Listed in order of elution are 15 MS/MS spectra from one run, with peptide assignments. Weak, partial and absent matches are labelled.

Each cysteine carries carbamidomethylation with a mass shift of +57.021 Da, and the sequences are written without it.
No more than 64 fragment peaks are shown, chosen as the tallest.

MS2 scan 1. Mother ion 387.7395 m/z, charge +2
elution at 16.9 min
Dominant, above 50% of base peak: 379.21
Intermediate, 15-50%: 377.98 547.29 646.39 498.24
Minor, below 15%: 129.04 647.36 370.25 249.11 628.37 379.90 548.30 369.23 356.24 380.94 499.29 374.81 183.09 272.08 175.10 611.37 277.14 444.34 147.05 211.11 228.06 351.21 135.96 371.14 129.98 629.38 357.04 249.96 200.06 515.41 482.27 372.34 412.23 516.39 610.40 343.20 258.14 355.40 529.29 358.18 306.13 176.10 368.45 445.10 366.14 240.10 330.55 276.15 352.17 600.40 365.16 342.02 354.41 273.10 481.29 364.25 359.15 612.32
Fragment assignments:
147.05,y1 +K
547.29,y5
646.39,y6 +V
228.06,b2 +KV
499.29,b5 +GTI
129.04,y1-H2O
211.11,b2-NH3
369.23,b4-NH3
611.37,b6-NH3
379.21,precursor-H2O++
548.30,y5 M+1
612.32,b6-NH3 M+1
647.36,y6 M+1
Peptide: KVGTIEK (65%)

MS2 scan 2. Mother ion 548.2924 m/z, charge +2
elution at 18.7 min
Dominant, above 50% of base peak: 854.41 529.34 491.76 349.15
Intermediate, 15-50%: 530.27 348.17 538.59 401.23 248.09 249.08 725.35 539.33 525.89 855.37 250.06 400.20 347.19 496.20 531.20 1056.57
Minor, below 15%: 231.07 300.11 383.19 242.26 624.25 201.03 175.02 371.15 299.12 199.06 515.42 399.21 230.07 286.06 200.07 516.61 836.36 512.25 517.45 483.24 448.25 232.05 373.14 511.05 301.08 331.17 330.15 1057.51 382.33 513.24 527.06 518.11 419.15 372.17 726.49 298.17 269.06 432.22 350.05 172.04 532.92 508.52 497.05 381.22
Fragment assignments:
175.02,y1 +R
496.20,y4 +GTY
249.08,y4++
624.25,y5 +Q
725.35,y6 +T
854.41,y7 +E
491.76,y8++ +K
242.26,b2 +IK
371.15,b3 +E
836.36,y7-H2O
539.33,precursor-H2O++
497.05,y4 M+1
726.49,y6 M+1
855.37,y7 M+1
Peptide: IKETQGTYR (90%)

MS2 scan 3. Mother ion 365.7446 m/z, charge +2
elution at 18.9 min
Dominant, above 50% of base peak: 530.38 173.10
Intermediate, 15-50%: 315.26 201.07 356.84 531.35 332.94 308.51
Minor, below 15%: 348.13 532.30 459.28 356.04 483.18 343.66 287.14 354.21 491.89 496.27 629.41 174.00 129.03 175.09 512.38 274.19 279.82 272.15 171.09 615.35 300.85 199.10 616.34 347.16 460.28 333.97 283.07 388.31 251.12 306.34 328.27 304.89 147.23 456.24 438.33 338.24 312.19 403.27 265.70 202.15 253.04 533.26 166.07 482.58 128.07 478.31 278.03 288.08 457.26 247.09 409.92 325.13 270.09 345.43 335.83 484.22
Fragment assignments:
147.23,y1 +K
388.31,y3 +LK
459.28,y4 +A
530.38,y5 +A
629.41,y6 +V
315.26,y6++
201.07,b2 +TV
272.15,b3 +A
456.24,b5 +AL
325.13,b4-H2O
438.33,b5-H2O
173.10,a2
356.84,precursor-H2O++
460.28,y4 M+1
531.35,y5 M+1
Peptide: TVAALKK (90%)

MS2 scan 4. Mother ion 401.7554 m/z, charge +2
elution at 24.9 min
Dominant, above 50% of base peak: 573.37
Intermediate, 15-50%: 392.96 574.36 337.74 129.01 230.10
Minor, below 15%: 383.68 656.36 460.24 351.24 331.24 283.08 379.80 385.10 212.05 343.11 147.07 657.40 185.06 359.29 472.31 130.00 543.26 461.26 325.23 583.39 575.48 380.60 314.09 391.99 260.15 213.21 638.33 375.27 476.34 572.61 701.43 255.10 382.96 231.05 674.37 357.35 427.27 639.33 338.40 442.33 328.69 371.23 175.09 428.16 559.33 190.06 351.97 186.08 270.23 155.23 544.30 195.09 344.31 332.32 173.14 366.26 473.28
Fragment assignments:
147.07,y1 +K
260.15,y2 +I
331.24,y3 +A
460.24,y4 +E
573.37,y5 +L
351.24,y6++ +K
230.10,b2 +TK
343.11,b3 +L
472.31,b4 +E
543.26,b5 +A
656.36,b6 +I
129.01,y1-H2O
314.09,y3-NH3
212.05,b2-H2O
325.23,b3-H2O
392.96,precursor-H2O++
461.26,y4 M+1
473.28,b4 M+1
544.30,b5 M+1
574.36,y5 M+1
657.40,b6 M+1
Peptide: TKLEAIK (95%)

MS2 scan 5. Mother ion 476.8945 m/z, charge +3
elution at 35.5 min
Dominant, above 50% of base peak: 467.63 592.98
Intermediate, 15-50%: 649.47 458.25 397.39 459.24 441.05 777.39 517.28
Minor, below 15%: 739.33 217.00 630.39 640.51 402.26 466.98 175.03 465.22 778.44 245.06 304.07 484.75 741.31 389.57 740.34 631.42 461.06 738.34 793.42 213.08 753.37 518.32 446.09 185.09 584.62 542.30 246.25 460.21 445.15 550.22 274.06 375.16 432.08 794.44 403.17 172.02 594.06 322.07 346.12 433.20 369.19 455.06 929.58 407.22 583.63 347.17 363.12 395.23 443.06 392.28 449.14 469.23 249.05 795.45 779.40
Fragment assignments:
175.03,y1 +R
304.07,y2 +E
484.75,y7++
542.30,y8++ +D
592.98,y9++ +T
649.47,y10++ +L
245.06,b2 +ML
346.12,b3 +T
461.06,b4 +D
640.51,y10-H2O++
217.00,a2
Peptide: MLTDYHNHLER (95%)

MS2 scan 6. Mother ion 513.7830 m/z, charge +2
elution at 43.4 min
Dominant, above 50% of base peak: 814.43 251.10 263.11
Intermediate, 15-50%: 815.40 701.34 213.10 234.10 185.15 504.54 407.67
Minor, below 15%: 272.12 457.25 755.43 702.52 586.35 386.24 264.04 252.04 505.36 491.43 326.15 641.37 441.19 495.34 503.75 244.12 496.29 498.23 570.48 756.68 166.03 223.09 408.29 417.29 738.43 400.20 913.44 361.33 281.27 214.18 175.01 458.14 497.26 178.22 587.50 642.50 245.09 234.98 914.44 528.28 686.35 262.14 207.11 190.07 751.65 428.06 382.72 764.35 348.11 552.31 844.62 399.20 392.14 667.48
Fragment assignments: none
Peptide: unassigned

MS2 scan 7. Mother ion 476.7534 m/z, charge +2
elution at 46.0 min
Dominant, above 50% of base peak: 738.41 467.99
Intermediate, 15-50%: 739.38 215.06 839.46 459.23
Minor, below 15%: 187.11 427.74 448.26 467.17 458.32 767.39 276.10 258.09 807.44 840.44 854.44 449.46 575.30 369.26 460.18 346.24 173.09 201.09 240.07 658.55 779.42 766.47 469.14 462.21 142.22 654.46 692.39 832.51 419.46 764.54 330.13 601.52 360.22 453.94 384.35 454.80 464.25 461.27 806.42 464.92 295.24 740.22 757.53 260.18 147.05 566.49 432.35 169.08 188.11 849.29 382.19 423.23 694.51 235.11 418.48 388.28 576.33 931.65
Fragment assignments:
147.05,y1 +K
260.18,y2 +I
575.30,y5 +DEA
738.41,y6 +Y
839.46,y7 +T
215.06,b2 +IT
806.42,b7
360.22,b3-H2O
187.11,a2
467.99,precursor-H2O++
576.33,y5 M+1
739.38,y6 M+1
840.44,y7 M+1
Peptide: ITYDEAIK (90%)

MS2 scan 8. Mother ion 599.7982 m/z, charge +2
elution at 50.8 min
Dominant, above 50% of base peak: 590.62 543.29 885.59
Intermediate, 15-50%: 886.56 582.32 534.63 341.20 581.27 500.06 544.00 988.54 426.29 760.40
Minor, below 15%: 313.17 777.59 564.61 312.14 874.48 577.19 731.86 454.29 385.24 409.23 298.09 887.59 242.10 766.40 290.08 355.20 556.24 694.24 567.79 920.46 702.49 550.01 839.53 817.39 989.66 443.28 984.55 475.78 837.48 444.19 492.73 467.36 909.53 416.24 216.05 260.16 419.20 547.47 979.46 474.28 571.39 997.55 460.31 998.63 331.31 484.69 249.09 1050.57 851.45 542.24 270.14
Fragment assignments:
290.08,y2 +DR
419.20,y3 +E
760.40,y6 +PMI
817.39,y7 +G
409.23,y7++
874.48,y8 +G
988.54,y9 +N
543.29,y10++ +P
909.53,b9
590.62,precursor-H2O++
989.66,y9 M+1
Peptide: IPNGGPMIEDR (95%)

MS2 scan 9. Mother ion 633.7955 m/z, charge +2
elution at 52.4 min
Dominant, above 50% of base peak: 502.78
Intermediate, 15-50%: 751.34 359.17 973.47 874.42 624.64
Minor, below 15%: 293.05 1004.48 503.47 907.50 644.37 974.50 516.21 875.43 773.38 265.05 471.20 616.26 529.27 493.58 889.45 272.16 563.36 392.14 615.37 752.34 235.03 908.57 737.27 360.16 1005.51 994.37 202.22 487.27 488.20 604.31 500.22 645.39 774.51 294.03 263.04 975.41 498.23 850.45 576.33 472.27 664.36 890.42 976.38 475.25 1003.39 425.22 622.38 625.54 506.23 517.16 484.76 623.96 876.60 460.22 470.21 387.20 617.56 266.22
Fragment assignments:
506.23,y4
563.36,y5 +G
751.34,y7 +ST
850.45,y8 +V
907.50,y9 +G
1004.48,y10 +P
502.78,y10++
263.04,b2 +DF
360.16,b3 +P
516.21,b5 +GV
889.45,y9-H2O
498.23,b5-H2O
973.47,b10-H2O
235.03,a2
624.64,precursor-H2O++
517.16,b5 M+1
752.34,y7 M+1
908.57,y9 M+1
974.50,b10-H2O M+1
1005.51,y10 M+1
Peptide: DFPGVSTGTEEK (99%)

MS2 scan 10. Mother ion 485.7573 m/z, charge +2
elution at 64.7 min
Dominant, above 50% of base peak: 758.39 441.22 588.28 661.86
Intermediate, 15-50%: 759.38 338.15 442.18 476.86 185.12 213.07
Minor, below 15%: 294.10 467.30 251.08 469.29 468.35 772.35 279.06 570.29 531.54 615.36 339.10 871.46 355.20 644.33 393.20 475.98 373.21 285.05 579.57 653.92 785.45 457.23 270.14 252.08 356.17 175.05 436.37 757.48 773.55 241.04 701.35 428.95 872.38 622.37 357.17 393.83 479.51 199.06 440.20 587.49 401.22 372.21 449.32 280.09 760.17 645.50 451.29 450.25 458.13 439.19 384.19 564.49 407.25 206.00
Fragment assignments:
570.29,y4
758.39,y6 +GM
871.46,y7 +L
436.37,y7++
213.07,b2 +VL
270.14,b3 +G
185.12,a2
373.21,a4
476.86,precursor-H2O++
759.38,y6 M+1
872.38,y7 M+1
Peptide: VLGMYPYK (80%)

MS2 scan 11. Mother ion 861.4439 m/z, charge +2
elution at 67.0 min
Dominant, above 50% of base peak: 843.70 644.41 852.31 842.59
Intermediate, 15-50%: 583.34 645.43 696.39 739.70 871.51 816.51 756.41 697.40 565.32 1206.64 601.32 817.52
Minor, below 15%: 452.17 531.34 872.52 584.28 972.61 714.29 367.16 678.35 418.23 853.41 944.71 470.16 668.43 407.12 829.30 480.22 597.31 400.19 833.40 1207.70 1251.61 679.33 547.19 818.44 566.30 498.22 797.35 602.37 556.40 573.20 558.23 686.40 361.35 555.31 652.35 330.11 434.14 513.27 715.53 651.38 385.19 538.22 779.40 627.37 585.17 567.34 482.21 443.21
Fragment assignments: none
Peptide: no confident match

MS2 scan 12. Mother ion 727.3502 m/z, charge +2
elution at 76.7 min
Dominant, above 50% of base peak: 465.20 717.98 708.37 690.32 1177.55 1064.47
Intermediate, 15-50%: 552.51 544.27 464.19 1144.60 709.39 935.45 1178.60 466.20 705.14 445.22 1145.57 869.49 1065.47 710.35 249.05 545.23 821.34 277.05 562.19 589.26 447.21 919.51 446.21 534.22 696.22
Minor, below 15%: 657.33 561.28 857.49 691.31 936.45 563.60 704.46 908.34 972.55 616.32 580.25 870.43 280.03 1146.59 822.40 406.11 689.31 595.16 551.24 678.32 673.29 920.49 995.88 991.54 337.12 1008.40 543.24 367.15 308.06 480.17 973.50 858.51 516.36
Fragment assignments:
561.28,y5
690.32,y6 +E
821.34,y7 +M
935.45,y8 +N
1064.47,y9 +E
1177.55,y10 +I
589.26,y10++
277.05,b2 +YL
1008.40,b8
543.24,y5-H2O
544.27,y5-NH3
673.29,y6-NH3
616.32,b5-NH3
991.54,b8-NH3
717.98,precursor-H2O++
545.23,y5-NH3 M+1
691.31,y6 M+1
822.40,y7 M+1
936.45,y8 M+1
1065.47,y9 M+1
1178.60,y10 M+1
Peptide: YLIENMEDEGIK (98%)

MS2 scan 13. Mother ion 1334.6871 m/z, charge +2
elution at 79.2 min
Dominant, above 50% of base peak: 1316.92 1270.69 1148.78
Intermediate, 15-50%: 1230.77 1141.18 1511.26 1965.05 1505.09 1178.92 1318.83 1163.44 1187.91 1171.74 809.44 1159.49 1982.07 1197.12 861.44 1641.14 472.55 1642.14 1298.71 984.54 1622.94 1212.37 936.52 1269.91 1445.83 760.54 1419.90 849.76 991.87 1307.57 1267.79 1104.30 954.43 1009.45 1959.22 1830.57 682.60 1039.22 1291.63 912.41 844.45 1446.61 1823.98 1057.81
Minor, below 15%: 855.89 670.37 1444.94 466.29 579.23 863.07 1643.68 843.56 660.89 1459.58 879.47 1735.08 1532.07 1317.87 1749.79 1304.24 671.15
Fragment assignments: none
Peptide: unknown

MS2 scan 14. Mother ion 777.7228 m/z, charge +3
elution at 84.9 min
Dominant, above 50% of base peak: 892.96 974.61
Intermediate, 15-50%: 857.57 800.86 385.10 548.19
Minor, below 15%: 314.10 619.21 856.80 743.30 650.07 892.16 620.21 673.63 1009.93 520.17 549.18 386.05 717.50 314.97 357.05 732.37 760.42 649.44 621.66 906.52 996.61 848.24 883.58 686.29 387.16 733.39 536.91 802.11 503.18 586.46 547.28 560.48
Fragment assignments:
800.86,y14++
856.80,y15++ +I
892.96,y16++ +A
673.63,y18+++ +AY
314.10,b3 +(pyro)-QAM
385.10,b4 +A
548.19,b5 +Y
619.21,b6 +A
732.37,b7 +I
357.05,a4
520.17,a5
386.05,b4 M+1
549.18,b5 M+1
620.21,b6 M+1
733.39,b7 M+1
Peptide: (pyro)-QAMAYAIDNQAVADKLYHGLR (99%)

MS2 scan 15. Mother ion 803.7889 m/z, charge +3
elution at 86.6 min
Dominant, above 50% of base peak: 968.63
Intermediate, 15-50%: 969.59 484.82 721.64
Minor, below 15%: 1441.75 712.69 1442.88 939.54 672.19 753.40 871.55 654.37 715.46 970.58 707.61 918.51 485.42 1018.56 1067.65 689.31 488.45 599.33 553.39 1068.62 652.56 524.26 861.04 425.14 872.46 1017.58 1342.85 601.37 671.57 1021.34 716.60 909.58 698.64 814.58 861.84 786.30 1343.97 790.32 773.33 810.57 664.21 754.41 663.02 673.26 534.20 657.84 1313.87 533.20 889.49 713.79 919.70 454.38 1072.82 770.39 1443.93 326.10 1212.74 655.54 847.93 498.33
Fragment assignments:
814.58,y8
968.63,y10 +PG
484.82,y10++
1067.65,y11 +V
1342.85,b12
672.19,b12++
1441.75,b13 +V
721.64,b13++
498.33,y5-NH3
712.69,b13-H2O++ or y14++
969.59,y10 M+1
1343.97,b12 M+1
1442.88,b13 M+1
Peptide: EGKYVIPTPLPFVPGAEVAGIVR (90%)

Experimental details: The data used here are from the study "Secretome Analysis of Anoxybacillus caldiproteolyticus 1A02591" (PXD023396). Sample origin: Thermaerobacillus caldiproteolyticus. Sample conditions: strain: 1A02591; material: culture supernatant (secretome); medium: casein medium (0.3% casein, 0.2% yeast extract, artificial seawater, pH 7.5); time: 12 h growth at 55°C; extract: TCA/acetone precipitated proteins, trypsin digest; genome: JAEILW000000000. The protease here was trypsin. Recorded with CID fragmentation (instrument: LTQ Orbitrap Elite). Fragment m/z values are accurate only to about 0.5.